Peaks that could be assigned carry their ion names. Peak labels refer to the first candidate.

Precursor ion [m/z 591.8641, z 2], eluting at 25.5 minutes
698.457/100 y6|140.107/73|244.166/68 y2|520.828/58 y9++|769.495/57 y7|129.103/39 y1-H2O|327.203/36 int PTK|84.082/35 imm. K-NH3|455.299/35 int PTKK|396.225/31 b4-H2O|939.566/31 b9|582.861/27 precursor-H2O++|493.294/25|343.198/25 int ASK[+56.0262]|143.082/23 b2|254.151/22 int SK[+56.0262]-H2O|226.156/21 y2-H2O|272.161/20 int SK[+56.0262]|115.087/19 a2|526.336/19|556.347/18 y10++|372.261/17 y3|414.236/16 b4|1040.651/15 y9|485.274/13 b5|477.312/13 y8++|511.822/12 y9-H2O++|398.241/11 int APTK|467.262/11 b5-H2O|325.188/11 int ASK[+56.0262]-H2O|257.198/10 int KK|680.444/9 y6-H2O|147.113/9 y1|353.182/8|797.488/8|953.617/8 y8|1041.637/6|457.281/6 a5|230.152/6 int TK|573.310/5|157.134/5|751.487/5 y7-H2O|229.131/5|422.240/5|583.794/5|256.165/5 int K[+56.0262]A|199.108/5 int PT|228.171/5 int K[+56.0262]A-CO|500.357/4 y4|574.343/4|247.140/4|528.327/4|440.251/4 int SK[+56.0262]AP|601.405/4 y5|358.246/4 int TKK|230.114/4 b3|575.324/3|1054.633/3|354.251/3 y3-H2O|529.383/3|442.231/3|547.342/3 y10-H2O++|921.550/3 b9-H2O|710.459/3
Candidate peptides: {"AASK[+56.0262]APTKKPK": "90%"}
Calculated mass: 1181.7132 Da
Error: +0.4 ppm
Matched intensity: 82%
Bonds covered: 10 of 10
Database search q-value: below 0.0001
Source protein: Histone H1.0 (H1-0, P07305)
Location: 129-139
Taxon: Homo sapiens
Precursor neutral mass: 1181.714 Da

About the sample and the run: In terms of species, the sample is from Homo sapiens. The sample: strain: U2OS; material: cells (histone gel bands from total extract). Proteins were proteolysed with trypsin. Fragment spectra were generated by HCD and measured on Q Exactive HF.